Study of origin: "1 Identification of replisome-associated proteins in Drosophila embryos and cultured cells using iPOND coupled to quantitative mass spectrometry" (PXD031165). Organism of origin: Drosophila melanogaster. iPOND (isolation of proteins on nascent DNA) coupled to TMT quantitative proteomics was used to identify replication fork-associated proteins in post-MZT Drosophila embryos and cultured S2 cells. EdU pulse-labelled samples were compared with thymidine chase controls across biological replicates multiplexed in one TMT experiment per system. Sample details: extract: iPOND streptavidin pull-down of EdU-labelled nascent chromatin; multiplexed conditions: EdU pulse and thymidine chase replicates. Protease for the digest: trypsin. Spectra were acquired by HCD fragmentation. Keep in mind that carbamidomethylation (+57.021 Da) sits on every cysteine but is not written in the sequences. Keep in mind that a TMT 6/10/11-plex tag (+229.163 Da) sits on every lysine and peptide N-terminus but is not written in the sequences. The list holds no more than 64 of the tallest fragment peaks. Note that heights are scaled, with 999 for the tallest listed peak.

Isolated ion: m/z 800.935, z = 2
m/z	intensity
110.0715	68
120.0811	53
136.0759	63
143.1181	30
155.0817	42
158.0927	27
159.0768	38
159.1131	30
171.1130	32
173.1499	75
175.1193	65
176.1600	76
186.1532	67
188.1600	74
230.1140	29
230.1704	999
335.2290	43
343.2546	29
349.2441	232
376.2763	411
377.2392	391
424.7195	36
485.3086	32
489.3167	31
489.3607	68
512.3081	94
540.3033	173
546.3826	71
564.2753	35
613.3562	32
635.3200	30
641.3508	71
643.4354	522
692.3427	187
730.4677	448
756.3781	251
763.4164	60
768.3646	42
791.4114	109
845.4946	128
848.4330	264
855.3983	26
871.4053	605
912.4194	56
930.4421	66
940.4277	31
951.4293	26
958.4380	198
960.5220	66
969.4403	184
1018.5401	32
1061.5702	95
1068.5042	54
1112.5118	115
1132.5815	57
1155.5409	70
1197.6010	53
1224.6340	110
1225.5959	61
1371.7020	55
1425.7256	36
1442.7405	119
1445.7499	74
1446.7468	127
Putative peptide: FYTDDSPGIK
Conf.: firm
PTMs: only the fixed ones
Chemical formula: C68[13C]8H115N13[15N]2O22
Share of listed intensity explained: 70%
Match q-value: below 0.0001
Source protein: Protein transport protein Sec61 subunit beta (Sec61beta, Q7JZN0)
Measured neutral mass: 1599.855 Da
Ions assigned:
120.08: imm(F)
136.08: imm(Y)
143.12: internal GI-CO
155.08: internal PG
171.11: internal GI
230.17: intact tag
349.24: a_1
376.28: y_1
377.24: b_1
489.36: y_2
512.31: a_2
540.30: b_2
546.38: y_3
613.36: a_3
641.35: b_3
643.44: y_4
730.47: y_5
756.38: b_4
845.49: y_6
871.41: b_5
930.44: a_6
940.43: b_6-H2O
958.44: b_6
960.52: y_7
1061.57: y_8
1112.51: b_8
1197.60: a_9
1224.63: y_9
1225.60: b_9